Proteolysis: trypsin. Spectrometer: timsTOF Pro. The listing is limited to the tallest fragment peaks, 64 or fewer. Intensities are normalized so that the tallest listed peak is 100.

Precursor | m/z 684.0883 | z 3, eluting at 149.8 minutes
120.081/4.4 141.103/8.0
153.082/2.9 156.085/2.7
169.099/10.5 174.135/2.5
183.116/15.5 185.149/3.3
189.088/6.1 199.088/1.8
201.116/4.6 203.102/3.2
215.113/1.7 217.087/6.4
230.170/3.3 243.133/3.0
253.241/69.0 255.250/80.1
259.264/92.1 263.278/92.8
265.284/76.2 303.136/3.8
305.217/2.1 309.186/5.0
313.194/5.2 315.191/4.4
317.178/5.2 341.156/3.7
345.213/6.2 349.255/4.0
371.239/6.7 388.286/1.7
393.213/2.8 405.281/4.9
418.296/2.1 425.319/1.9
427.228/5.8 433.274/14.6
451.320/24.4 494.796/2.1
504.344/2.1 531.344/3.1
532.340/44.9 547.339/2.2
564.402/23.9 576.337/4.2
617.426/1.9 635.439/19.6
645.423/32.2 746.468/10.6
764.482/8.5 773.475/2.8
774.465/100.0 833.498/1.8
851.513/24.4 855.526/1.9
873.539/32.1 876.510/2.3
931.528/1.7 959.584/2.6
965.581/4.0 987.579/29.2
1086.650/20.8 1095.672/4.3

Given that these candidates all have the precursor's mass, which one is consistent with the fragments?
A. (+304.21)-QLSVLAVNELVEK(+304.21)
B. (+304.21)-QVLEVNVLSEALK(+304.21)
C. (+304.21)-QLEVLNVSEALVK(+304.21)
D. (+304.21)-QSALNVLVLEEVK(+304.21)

B
Matched b and y fragment ions: 2 for A, 12 for B, 3 for C and 2 for D.

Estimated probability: 99%
Peak annotations: 451.320 [y1], 564.402 [y2], 635.439 [y3], 764.482 [y4], 851.513 [y5], 433.274 [b1], 532.340 [b2], 645.423 [b3], 774.465 [b4], 873.539 [b5], 987.579 [b6], 1086.650 [b7], 746.468 [y4-H2O], 833.498 [y5-H2O], 855.526 [b5-H2O], 405.281 [a1], 504.344 [a2], 617.426 [a3], 959.584 [a6], 243.133 [int(LE)]